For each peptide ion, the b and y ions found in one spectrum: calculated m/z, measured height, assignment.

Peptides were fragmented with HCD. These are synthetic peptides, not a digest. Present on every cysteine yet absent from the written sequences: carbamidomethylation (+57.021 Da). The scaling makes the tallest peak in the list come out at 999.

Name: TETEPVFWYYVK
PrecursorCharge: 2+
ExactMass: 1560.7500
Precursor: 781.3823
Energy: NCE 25
msms:
  1101.577: 999  # y8
  231.098: 609  # b2
  551.292: 340  # y8++
  1331.667: 310  # y10
  332.145: 160  # b3
  461.188: 150  # b4
  905.456: 130  # y6
  1230.619: 110  # y9
  758.387: 90  # y5
  572.308: 80  # y4
  409.245: 50  # y3
  147.113: 40  # y1
  1004.524: 40  # y7
  246.181: 30  # y2
  666.337: 20  # y10++
  804.377: 10  # b7

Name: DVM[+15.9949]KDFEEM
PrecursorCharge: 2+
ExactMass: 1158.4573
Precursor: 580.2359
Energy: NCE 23
msms:
  945.369: 999  # y7
  150.058: 889  # y1
  881.371: 889  # b7
  1010.414: 849  # b8
  215.103: 519  # b2
  505.710: 420  # b8++
  279.101: 270  # y2
  752.328: 200  # b6
  798.334: 200  # y6
  441.189: 190  # b7++
  362.138: 140  # b3
  473.188: 120  # y7++
  522.722: 80  # y8++
  605.260: 70  # b5
  408.144: 50  # y3
  490.233: 30  # b4
  555.212: 30  # y4
  670.239: 30  # y5

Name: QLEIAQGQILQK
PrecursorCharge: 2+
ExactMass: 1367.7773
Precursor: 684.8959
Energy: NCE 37
msms:
  242.150: 999  # b2
  371.193: 793  # b3
  388.255: 714  # y3
  686.420: 698  # y6
  885.515: 682  # y8
  275.171: 412  # y2
  501.340: 380  # y4
  147.113: 317  # y1
  814.478: 206  # y7
  998.599: 206  # y9
  1127.642: 206  # y10
  740.394: 127  # b7
  629.398: 79  # y5
  555.314: 48  # b5

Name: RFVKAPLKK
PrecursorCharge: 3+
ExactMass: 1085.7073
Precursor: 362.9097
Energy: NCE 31
msms:
  301.692: 999  # b5++
  485.345: 929  # y4
  243.176: 769  # y4++
  403.245: 739  # b3
  531.340: 739  # b4
  275.208: 490  # y2
  147.113: 480  # y1
  304.177: 340  # b2
  602.377: 340  # b5
  556.382: 270  # y5
  388.292: 230  # y3
  278.694: 120  # y5++
  350.219: 70  # b6++
  470.808: 70  # b8++
  406.761: 60  # b7++
  812.514: 60  # b7

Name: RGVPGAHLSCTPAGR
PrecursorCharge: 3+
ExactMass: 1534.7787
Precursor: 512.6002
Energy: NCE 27
msms:
  338.188: 999  # b7++
  661.309: 809  # y6
  748.341: 809  # y7
  538.310: 450  # b6
  394.730: 430  # b8++
  861.425: 320  # y8
  438.246: 220  # b9++
  675.369: 210  # b7
  400.230: 190  # y4
  499.745: 130  # y9++
  501.278: 120  # y5
  568.785: 70  # b11++
  518.261: 60  # b10++
  612.301: 60  # y12++
  431.216: 40  # y8++
  175.119: 30  # y1
  313.198: 30  # b3
  467.272: 30  # b5
  690.346: 20  # y14++
  331.158: 10  # y6++